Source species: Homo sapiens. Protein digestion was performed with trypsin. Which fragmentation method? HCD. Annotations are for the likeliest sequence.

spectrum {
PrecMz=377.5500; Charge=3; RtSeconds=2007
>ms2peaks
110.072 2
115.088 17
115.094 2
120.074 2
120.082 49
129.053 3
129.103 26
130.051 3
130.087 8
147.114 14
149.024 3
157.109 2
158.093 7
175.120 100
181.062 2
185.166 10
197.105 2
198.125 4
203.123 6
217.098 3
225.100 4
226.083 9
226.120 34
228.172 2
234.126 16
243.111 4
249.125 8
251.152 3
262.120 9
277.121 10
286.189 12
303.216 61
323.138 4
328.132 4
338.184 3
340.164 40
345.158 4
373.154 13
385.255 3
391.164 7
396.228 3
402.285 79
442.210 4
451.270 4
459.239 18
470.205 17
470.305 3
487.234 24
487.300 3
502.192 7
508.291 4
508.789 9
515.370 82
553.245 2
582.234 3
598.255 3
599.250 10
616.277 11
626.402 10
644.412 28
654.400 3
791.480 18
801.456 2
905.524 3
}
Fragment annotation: 175.120 -> y1 +R, 303.216 -> y2 +K, 402.285 -> y3 +V, 515.370 -> y4 +L, 644.412 -> y5 +E, 791.480 -> y6 +F, 905.524 -> y7 +N, 226.120 -> b2 +PQ, 340.164 -> b3 +N, 487.234 -> b4 +F, 616.277 -> b5 +E, 157.109 -> y1-H2O, 158.093 -> y1-NH3, 286.189 -> y2-NH3, 385.255 -> y3-NH3, 626.402 -> y5-H2O, 508.291 -> y8-H2O++, 323.138 -> b3-NH3, 470.205 -> b4-NH3, 599.250 -> b5-NH3, 198.125 -> a2, 459.239 -> a4, 228.172 -> internal VK, 234.126 -> internal NF-CO, 243.111 -> internal QN, 249.125 -> internal FE-CO, 262.120 -> internal NF, 277.121 -> internal FE, 373.154 -> internal NFE-H2O, 391.164 -> internal NFE, 120.082 -> imm(F)
Putative peptide: PQNFELVKR
Reliability: secure
Molecular formula: C51H83N15O14
Matched intensity: 80%
Protein's organism: Homo sapiens
Observed mass: 1129.628 Da
Stretches of unproven order: P1-Q2